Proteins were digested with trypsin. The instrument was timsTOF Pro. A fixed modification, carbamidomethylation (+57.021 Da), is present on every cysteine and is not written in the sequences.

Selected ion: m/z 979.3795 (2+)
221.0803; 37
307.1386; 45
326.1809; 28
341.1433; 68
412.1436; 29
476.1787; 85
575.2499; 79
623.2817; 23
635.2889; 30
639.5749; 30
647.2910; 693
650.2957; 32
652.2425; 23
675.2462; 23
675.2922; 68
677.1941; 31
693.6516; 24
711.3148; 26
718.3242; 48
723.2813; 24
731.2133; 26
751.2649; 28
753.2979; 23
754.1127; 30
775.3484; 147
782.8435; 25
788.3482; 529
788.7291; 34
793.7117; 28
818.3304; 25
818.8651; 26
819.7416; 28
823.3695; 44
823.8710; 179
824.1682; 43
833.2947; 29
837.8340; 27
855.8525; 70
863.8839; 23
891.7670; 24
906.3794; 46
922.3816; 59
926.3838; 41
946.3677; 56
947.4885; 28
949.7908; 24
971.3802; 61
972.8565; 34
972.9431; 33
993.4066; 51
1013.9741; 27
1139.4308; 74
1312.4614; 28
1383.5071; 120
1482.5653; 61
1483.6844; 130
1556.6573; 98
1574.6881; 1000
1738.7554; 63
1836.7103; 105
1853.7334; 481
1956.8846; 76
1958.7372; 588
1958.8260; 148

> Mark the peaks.
| m/z | ion |
|---|---|
| 647.2910 | y5+ |
| 775.3484 | y7+ |
| 1383.5071 | y12+ |
| 476.1787 | b4+ |
| 575.2499 | b5+ |
| 1139.4308 | y10+ |
| 855.8525 | y15++ |
| 1482.5653 | y13+ |
| 922.3816 | y8+ |
| 718.3242 | y6+ |

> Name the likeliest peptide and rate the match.
SCIDVDECGM(+15.99)GAPCSQR
Confidence: almost certain